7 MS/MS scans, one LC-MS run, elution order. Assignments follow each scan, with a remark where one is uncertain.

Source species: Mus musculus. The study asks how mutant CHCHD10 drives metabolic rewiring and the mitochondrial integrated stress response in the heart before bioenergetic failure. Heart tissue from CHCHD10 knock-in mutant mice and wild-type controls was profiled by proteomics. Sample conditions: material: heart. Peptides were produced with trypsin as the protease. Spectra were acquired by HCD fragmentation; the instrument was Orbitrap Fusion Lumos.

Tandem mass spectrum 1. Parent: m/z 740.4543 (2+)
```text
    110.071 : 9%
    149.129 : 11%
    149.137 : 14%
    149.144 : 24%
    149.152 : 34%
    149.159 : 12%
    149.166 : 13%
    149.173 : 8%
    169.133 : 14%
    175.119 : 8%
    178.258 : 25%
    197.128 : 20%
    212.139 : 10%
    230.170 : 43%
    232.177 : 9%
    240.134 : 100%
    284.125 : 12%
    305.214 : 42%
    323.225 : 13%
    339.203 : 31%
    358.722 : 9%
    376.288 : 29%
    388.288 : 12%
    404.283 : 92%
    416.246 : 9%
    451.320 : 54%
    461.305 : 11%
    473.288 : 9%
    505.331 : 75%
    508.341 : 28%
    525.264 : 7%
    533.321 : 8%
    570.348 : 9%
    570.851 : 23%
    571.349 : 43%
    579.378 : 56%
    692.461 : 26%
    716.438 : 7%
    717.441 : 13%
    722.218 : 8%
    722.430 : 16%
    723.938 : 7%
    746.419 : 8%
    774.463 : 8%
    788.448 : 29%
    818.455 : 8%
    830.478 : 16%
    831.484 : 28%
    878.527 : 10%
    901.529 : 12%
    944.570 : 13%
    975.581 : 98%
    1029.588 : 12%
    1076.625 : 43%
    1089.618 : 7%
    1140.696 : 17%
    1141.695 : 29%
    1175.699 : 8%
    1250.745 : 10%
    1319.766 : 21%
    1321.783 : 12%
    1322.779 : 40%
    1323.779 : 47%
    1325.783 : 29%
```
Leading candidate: (tmtpro)-VTPGELQK(tmtpro) (prob. 99%)
What each peak is: 284.125 int(PGE) | 305.214 cleaved tag | 376.288 a1 | 404.283 b1 | 451.320 y1 | 505.331 b2 | 525.264 int(PGELQ) | 579.378 y2 | 692.461 y3 | 788.448 b5 | 878.527 y5 | 901.529 b6 | 975.581 y6 | 1029.588 b7 | 1076.625 y7

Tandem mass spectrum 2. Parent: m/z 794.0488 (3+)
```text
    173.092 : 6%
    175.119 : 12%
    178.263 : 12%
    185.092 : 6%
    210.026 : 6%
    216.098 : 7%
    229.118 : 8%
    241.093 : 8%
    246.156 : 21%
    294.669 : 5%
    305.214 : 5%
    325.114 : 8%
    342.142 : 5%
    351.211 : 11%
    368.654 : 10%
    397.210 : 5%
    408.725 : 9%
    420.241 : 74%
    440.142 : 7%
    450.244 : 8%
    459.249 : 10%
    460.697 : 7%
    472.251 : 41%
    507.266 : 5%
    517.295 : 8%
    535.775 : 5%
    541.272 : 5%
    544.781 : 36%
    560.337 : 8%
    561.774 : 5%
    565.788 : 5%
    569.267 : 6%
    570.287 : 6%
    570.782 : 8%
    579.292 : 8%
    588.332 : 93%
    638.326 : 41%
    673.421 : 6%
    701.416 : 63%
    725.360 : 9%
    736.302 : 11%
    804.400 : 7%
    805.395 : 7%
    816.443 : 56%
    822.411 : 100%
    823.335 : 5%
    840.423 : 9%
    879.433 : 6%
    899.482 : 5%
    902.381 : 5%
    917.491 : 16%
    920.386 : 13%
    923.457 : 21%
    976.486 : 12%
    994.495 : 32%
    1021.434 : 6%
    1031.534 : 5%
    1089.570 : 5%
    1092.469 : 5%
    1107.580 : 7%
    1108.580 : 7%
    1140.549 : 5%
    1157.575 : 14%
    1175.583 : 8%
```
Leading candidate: (tmtpro)-DPALDTNGSLATPSPS(ph)PEAR (prob. 99%)
What each peak is: 173.092 int(AT) | 175.119 y1 | 185.092 int(PS) | 216.098 int(TN) | 229.118 int(LD) | 246.156 y2 | 305.214 cleaved tag | 368.654 y6^2 | 397.210 int(PALD) | 420.241 b1 | 460.697 y8^2 | 472.251 y4 | 517.295 b2 | 541.272 y5-H3PO4 | 560.337 a3 | 588.332 b3 | 638.326 y6-H3PO4 | 673.421 a4 | 701.416 b4 | 725.360 y7-H3PO4 | 736.302 y6 | 816.443 b5 | 822.411 y8-H3PO4 | 823.335 y7 | 899.482 b6-H2O | 902.381 y8-H2O | 917.491 b6 | 920.386 y8 | 923.457 y9-H3PO4 | 994.495 y10-H3PO4 | 1021.434 y9 | 1031.534 b7 | 1092.469 y10 | 1107.580 y11-H3PO4 | 1108.580 y11-H3PO4 M+1 | 1157.575 b9-H2O | 1175.583 b9

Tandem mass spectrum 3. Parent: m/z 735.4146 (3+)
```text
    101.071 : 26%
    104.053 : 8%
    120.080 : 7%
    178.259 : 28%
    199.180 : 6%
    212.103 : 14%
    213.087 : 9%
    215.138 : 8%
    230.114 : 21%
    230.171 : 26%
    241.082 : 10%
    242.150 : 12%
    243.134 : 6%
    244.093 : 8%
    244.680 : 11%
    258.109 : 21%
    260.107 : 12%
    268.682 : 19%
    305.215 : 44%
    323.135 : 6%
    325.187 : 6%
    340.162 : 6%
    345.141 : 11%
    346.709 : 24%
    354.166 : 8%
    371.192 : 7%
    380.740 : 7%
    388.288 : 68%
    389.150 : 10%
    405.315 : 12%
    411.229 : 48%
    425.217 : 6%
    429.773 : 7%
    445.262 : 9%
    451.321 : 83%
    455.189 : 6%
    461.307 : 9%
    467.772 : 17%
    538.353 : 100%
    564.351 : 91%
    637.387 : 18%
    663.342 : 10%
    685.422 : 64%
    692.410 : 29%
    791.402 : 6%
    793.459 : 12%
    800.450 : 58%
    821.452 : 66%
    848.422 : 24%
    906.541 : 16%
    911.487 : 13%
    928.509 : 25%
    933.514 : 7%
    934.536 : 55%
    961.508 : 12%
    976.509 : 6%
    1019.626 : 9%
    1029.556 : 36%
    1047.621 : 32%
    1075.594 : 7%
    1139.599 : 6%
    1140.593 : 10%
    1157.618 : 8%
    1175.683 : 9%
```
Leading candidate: K(tmtpro)MQELLQTQDFSK(tmtpro) (prob. 95%)
What each peak is: 101.071 imm. Q | 104.053 imm. M | 120.080 imm. F | 212.103 int(QT-H2O) | 215.138 int(EL-CO) | 230.114 int(QT) | 242.150 int(LQ) | 243.134 int(EL) | 244.093 int(QD) | 258.109 int(QE) | 260.107 int(MQ) | 305.215 cleaved tag | 345.141 int(TQD) | 346.709 b3^2 | 371.192 int(QEL) | 389.150 int(MQE) | 405.315 a1 | 411.229 b4^2 | 451.321 y1 | 467.772 b5^2 | 538.353 y2 | 564.351 b2 | 685.422 y3 | 692.410 b3 | 793.459 a4 | 800.450 y4 | 821.452 b4 | 906.541 a5 | 911.487 y5-NH3 | 928.509 y5 | 934.536 b5 | 1019.626 a6 | 1029.556 y6 | 1047.621 b6 | 1139.599 y7-H2O | 1140.593 y7-NH3 | 1157.618 y7 | 1175.683 b7

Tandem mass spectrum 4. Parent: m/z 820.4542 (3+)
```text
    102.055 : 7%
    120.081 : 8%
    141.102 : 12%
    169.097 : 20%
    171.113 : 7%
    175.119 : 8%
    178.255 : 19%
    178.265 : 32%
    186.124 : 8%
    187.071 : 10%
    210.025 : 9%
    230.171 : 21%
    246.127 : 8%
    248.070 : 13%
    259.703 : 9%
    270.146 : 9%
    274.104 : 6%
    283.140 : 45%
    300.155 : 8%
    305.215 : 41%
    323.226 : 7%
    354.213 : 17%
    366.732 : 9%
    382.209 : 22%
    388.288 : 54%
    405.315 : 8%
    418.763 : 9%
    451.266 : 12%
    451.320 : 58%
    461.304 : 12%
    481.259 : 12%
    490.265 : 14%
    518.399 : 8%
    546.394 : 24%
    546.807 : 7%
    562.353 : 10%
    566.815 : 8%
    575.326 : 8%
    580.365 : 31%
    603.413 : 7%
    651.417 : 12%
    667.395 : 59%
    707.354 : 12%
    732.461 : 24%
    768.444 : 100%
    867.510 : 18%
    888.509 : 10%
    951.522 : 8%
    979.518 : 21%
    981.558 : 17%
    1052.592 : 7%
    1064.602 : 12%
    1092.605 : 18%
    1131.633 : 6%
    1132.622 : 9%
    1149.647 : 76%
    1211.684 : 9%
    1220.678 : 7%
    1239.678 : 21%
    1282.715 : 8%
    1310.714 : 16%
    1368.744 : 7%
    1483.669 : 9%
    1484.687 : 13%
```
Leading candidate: K(tmtpro)LGESC(cam)IFAPANVTSEK(tmtpro) (prob. 95%)
What each peak is: 102.055 imm. E | 120.081 imm. F | 141.102 int(AP-CO) | 169.097 int(AP) | 171.113 int(LG) | 187.071 int(GE) | 248.070 int(SC(cam)) | 274.104 int(GES) | 283.140 int(PAN) | 300.155 int(LGE) | 305.215 cleaved tag | 366.732 b4^2 | 382.209 int(PANV) | 405.315 a1 | 451.320 y1 | 481.259 b6-H2O^2 | 490.265 b6^2 | 518.399 a2 | 546.394 b2 | 546.807 b7^2 | 562.353 y2-H2O | 566.815 y8-NH3^2 | 575.326 y8^2 | 580.365 y2 | 603.413 b3 | 667.395 y3 | 732.461 b4 | 768.444 y4 | 867.510 y5 | 951.522 a6 | 979.518 b6 | 981.558 y6 | 1052.592 y7 | 1092.605 b7 | 1131.633 y8-H2O | 1132.622 y8-NH3 | 1149.647 y8 | 1211.684 a8 | 1220.678 y9 | 1239.678 b8 | 1282.715 a9 | 1310.714 b9

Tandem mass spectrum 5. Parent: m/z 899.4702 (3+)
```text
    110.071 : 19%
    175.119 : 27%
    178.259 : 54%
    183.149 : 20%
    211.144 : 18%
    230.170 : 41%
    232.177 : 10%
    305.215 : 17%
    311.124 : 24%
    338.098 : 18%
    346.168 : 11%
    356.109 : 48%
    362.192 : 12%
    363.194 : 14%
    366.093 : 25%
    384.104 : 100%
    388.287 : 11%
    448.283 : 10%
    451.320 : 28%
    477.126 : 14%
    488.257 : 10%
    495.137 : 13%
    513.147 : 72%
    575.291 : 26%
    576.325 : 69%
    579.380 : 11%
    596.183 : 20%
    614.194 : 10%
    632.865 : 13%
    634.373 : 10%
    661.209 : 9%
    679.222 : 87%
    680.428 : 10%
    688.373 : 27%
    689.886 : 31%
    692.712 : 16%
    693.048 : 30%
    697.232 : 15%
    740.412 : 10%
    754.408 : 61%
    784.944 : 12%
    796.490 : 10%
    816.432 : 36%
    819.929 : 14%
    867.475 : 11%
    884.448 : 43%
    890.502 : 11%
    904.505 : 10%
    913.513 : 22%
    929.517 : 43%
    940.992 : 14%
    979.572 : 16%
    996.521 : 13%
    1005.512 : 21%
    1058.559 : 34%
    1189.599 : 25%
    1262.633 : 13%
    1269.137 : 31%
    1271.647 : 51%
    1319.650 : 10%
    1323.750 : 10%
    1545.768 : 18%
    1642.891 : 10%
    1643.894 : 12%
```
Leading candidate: (tmtpro)-K(tmtpro)ME(-h2o)GDLNEMEIQLSQANR (prob. 55%); alternatively (tmtpro)-K(tmtpro)MEGD(-h2o)LNEMEIQLSQANR (prob. 30%)
The site of the modification is ambiguous.
What each peak is, taking the likeliest candidate: 175.119 y1 | 305.215 cleaved tag | 488.257 y4 | 575.291 y5 | 576.325 b5^2 | 632.865 b6^2 | 688.373 y6 | 689.886 b7^2 | 754.408 b8^2 | 816.432 y7 | 819.929 b9^2 | 884.448 b10^2 | 929.517 y8 | 940.992 b11^2 | 1058.559 y9 | 1189.599 y10 | 1545.768 y13

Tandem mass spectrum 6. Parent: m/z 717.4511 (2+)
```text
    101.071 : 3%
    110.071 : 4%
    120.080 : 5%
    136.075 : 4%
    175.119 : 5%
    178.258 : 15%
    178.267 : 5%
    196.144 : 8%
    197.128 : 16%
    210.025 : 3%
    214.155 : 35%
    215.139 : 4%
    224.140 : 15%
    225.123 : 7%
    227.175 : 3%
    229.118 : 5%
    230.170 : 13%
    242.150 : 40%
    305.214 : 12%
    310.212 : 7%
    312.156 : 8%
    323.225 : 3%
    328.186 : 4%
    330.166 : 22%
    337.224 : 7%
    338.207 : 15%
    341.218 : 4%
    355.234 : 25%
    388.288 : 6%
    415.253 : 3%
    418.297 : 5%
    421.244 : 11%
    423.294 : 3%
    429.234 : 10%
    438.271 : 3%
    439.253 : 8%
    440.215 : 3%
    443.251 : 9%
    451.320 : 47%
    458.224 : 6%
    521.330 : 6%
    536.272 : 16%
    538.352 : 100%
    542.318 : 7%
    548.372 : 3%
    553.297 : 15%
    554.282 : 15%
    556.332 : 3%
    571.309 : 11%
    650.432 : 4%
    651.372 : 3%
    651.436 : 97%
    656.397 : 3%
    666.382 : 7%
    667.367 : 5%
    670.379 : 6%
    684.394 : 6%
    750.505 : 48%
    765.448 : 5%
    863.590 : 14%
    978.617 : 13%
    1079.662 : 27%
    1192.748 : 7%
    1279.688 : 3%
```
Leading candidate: QLITDLVISK(tmtpro) (prob. 99%)
What each peak is: 101.071 a1 | 197.128 int(IT-H2O) | 214.155 a2 | 215.139 int(IT) | 224.140 b2-H2O | 225.123 b2-NH3 | 227.175 int(LI) | 229.118 int(DL) | 242.150 b2 | 305.214 cleaved tag | 312.156 int(ITD-H2O) | 328.186 int(DLV) | 330.166 int(ITD) | 337.224 b3-H2O | 338.207 b3-NH3 | 355.234 b3 | 423.294 y5-H2O^2 | 429.234 int(TDLV) | 438.271 b4-H2O | 439.253 b4-NH3 | 443.251 int(LITD) | 451.320 y1 | 521.330 y2-NH3 | 538.352 y2 | 553.297 b5-H2O | 554.282 b5-NH3 | 571.309 b5 | 651.436 y3 | 656.397 a6 | 666.382 b6-H2O | 667.367 b6-NH3 | 684.394 b6 | 750.505 y4 | 765.448 b7-H2O | 863.590 y5 | 978.617 y6 | 1079.662 y7 | 1192.748 y8

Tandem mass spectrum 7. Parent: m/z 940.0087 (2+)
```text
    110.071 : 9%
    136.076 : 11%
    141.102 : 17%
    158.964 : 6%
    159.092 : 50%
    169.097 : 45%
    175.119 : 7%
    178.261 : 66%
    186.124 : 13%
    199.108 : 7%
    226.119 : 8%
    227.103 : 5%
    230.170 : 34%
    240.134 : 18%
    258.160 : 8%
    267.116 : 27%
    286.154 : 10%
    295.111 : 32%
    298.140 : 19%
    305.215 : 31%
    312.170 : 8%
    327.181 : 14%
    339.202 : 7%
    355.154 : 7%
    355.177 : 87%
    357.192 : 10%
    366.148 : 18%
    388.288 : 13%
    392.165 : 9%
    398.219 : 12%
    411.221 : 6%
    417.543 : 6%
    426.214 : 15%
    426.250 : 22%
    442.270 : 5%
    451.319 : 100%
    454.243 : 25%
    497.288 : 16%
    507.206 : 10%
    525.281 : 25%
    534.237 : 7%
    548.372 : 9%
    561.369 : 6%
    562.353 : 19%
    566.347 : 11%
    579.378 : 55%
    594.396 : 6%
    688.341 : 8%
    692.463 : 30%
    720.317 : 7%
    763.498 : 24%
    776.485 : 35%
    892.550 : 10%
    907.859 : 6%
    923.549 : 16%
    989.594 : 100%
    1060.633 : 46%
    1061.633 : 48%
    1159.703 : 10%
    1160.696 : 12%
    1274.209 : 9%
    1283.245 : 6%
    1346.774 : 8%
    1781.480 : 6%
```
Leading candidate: MYAPAWVAPEALQK(tmtpro) (prob. 99%)
What each peak is: 136.076 imm. Y | 141.102 int(AP-CO) | 159.092 imm. W | 169.097 int(AP) | 199.108 int(PE-CO) | 227.103 int(PE) | 240.134 int(APA) | 258.160 int(WV-CO) | 267.116 a2 | 286.154 int(WV) | 295.111 b2 | 298.140 int(APE) | 305.215 cleaved tag | 355.177 int(PAW) | 357.192 int(AWV) | 366.148 b3 | 411.221 int(PEAL) | 426.214 int(APAW) | 451.319 y1 | 454.243 int(PAWV) | 525.281 int(PAWVA) | 534.237 b5 | 561.369 y2-H2O | 562.353 y2-NH3 | 579.378 y2 | 692.463 y3 | 720.317 b6 | 763.498 y4 | 892.550 y5 | 989.594 y6 | 1060.633 y7 | 1061.633 y7 M+1 | 1159.703 y8